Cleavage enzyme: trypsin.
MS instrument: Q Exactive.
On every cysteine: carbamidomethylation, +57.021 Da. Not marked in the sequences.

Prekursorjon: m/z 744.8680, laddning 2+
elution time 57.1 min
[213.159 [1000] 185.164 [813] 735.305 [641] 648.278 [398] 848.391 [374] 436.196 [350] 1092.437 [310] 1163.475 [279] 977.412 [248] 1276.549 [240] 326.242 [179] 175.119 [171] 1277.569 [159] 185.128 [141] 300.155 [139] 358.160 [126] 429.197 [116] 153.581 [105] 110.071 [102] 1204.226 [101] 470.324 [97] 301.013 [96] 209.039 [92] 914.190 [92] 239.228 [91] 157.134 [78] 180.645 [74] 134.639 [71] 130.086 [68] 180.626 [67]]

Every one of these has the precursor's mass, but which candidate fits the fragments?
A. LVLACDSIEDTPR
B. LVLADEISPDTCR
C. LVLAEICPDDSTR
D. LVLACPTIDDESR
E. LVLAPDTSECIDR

B = LVLADEISPDTCR. The counts of b and y ions that match are 3 for A, 7 for B, 3 for C, 3 for D and 3 for E.

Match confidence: 99%
Matched peaks: internal LA-CO (157.134), y1 (175.119), internal LA (185.128), a2 (185.164), b2 (213.159), internal LAD (300.155), b3 (326.242), internal DEI (358.160), internal LADE (429.197), y3 (436.196), y5 (648.278), y6 (735.305), y7 (848.391)